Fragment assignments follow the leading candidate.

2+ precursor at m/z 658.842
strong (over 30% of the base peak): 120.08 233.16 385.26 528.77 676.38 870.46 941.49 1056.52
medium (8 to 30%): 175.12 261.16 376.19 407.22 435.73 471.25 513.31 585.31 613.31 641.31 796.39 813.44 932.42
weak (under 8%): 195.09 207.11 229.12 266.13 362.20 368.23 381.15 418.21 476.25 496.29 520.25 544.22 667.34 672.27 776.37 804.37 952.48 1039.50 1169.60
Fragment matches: y1 +R = 175.12; y3 +PL = 385.26; y4 +Q = 513.31; y5 +Y = 676.38; y6 +H = 813.44; y6++ = 407.22; y7 +G = 870.46; y7++ = 435.73; y8 +A = 941.49; y8++ = 471.25; y9 +D = 1056.52; y9++ = 528.77; y10 +L = 1169.60; y10++ = 585.31; b2 +FL = 261.16; b3 +D = 376.19; b6 +AGH = 641.31; b7 +Y = 804.37; b8 +Q = 932.42; y3-NH3 = 368.23; y4-NH3 = 496.29; y9-NH3 = 1039.50; y9-NH3++ = 520.25; a2 = 233.16; a6 = 613.31; a7 = 776.37; GH internal = 195.09; LD internal = 229.12; AGH internal = 266.13; DAGH internal = 381.15; imm(F) = 120.08
Candidate peptides: {"FLDAGHYQPLR": 0.99}
Modifications: none
Precursor neutral mass: 1315.669 Da
Specificity: one end was not made by the enzyme

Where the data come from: The study covers Escherichia coli and Saccharomyces cerevisiae. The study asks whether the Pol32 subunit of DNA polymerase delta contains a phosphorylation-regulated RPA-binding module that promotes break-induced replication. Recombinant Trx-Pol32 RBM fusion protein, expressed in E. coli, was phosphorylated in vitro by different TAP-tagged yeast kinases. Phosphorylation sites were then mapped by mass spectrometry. Sample conditions: material: recombinant Trx-Pol32 RBM (aa 248-264) fusion protein expressed in E. coli; treatment: in vitro kinase reaction with TAP-tagged Cdc5. The protease used was trypsin. The fragmentation method was HCD, and the measurements were made on Orbitrap Exploris 480.